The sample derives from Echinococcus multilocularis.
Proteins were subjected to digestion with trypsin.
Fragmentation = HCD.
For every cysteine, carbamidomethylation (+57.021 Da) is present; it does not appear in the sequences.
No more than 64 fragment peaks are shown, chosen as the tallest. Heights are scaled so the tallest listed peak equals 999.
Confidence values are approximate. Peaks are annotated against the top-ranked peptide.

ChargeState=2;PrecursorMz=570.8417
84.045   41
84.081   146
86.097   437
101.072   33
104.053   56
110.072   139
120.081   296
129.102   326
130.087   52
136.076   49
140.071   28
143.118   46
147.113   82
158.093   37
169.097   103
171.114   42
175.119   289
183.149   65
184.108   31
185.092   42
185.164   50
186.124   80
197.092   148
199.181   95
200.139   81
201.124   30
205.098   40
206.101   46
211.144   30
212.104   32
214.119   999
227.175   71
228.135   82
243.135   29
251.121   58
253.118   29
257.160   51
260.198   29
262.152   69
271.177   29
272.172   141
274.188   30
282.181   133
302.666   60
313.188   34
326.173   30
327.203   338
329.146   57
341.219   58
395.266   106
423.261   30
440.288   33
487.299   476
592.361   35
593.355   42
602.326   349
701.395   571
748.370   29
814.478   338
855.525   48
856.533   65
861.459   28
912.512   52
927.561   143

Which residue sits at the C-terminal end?
Arginine, R.

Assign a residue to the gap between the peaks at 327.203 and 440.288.
The spacing comes out at 113.085. That corresponds to leucine or isoleucine (L/I), residue mass 113.084.

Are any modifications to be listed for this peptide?
No, there is none to report.

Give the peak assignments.
y1 = 175.119 | y2 = 274.188 | y5 = 487.299 | y6 = 602.326 | y7 = 701.395 | y8 = 814.478 | y9 = 927.561 | b2 = 214.119 | b3 = 327.203 | b4 = 440.288 | y1-NH3 = 158.093 | y2-NH3 = 257.160 | b2-NH3 = 197.092 | b4-NH3 = 423.261 | a2 = 186.124 | int(LL-CO) = 199.181 | int(NL-CO) = 200.139 | int(LL) = 227.175 | int(NL) = 228.135 | int(GGVV) = 313.188 | int(VDGG) = 329.146 | int(NLL) = 341.219 | immonium L/I = 86.097

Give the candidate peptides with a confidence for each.
VNLLVDGGVVR
Confidence: 0.99

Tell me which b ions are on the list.
b2, b3 and b4.

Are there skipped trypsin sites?
No missed sites.